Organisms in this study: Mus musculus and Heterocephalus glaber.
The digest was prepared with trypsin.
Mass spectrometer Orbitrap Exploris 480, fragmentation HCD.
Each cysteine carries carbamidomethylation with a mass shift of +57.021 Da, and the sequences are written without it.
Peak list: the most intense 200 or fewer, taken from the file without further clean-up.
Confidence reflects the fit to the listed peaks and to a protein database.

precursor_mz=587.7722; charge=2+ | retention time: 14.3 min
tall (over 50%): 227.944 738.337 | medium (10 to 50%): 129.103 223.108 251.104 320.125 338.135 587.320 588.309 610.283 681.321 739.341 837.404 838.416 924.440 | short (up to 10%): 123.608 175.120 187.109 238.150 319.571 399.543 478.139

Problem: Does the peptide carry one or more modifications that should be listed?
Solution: None to report.

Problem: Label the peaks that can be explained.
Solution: 175.120 y(1); 610.283 y(6); 681.321 y(7); 738.337 y(8); 837.404 y(9); 924.440 y(10); 251.104 b(2); 338.135 b(3); 320.125 b(3)-H2O; 223.108 a(2); 187.109 internal SV; 739.341 y(8)+i

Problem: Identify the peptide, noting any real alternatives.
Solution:
#1 SYSVGASSSSSR, very strong

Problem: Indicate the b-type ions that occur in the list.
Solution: b2 and b3.

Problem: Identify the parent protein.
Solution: Cleavage and polyadenylation specificity factor subunit 7 (Cpsf7, A0AAX6QII0, Heterocephalus glaber), residues 407 to 418; number of other genes with the same peptide: 2.

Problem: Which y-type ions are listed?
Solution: y1, y6, y7, y8, y9 and y10.